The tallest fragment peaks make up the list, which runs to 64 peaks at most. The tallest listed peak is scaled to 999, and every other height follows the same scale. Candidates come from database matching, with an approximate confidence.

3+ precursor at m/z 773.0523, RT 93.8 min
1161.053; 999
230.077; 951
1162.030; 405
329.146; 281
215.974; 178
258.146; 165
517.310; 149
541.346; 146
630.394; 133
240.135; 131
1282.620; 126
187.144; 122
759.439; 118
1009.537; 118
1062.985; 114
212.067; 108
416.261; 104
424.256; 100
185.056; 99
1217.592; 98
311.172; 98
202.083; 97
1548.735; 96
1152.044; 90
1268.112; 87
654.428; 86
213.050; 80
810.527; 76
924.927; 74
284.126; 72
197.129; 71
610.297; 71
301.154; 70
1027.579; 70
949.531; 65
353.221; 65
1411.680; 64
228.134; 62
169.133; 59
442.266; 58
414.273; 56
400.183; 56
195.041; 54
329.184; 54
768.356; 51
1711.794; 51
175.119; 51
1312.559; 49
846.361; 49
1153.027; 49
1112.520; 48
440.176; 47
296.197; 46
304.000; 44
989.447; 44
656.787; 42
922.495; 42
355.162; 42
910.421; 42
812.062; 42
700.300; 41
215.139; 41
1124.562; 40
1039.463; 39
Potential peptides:
#1 LSLQNC[Carbamidomethyl]C[Carbamidomethyl]LTEAGC[Carbamidomethyl]GVLPGVLR [high]
Molecular formula: C96H165N29O31S3
Monoisotopic mass: 2316.1388 Da
Precursor mass error: -1.6 ppm
Share of listed intensity explained: 10%
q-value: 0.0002
Source protein: Ribonuclease inhibitor (RNH1, A0AAA9SSX1)
Position in protein: 159-179
Measured neutral mass: 2316.135 Da
Residues whose order the peaks leave open: L1-Q4, N5-L8, T9-A11, G12-C13, G14-V15, P17-L20
Labelled peaks: 175.119 is y1 +R | 541.346 is y5 | 654.428 is y6 +L | 810.527 is y8 +GV | 1027.579 is y10 +GC[Carbamidomethyl] | 442.266 is b4 | 989.447 is b8 | 296.197 is b3-H2O | 424.256 is b4-H2O | 414.273 is a4
Looks chimeric with: DNVAGVTLPVFEHYHEGTDSYELTGLAR/4 at m/z 773.38, with 230.077 is b2 | 329.146 is b3 | 400.183 is b4 | 416.261 is y4 | 517.310 is y5 | 630.394 is y6 | 759.439 is y7 | 922.495 is y8 | 1009.537 is y9 | 1124.562 is y10 | 1282.620 is y12 | 1548.735 is y14 | 1711.794 is y15

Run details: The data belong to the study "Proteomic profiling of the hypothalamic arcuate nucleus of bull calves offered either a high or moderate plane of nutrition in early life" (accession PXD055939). Sample origin: Bos taurus. Enzymatic digestion was performed using trypsin. MS instrument: Q Exactive HF | fragmentation: HCD.